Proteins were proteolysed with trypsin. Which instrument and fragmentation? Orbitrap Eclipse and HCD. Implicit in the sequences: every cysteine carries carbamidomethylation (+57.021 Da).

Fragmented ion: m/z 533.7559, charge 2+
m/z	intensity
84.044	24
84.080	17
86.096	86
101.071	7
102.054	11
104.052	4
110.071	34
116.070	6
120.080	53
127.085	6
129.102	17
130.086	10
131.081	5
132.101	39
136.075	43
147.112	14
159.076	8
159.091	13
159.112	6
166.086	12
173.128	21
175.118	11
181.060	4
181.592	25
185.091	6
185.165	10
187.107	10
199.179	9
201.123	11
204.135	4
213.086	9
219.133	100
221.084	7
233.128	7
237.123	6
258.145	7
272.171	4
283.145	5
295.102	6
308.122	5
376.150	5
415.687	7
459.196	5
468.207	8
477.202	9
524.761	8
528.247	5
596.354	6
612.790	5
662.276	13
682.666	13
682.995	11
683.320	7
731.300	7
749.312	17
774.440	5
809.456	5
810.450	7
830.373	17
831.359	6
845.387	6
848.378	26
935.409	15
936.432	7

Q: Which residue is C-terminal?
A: L/I (leucine or isoleucine).

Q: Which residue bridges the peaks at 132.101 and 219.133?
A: Observed 87.032, residue mass 87.032, matched to serine (S).

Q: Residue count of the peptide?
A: 10 residues.

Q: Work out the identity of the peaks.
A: 132.101 -> y1 +L, 219.133 -> y2 +S, 213.086 -> b2 +DP, 376.150 -> b3 +Y, 662.276 -> b6 +TGQ, 749.312 -> b7 +S, 848.378 -> b8 +V, 935.409 -> b9 +S, 201.123 -> y2-H2O, 731.300 -> b7-H2O, 830.373 -> b8-H2O, 185.091 -> a2, 131.081 -> internal-TG-CO, 159.076 -> internal-TG, 159.112 -> internal-SV-CO, 187.107 -> internal-SV, 84.044 -> immonium Q-NH3, 86.096 -> immonium L/I, 101.071 -> immonium Q, 136.075 -> immonium Y

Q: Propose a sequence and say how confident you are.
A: DPYTGQSVSL 0.99

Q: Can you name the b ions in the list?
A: b2, b3, b6, b7, b8 and b9.

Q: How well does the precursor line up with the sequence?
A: Against the calculated m/z of 533.7562, the error is -0.6 ppm.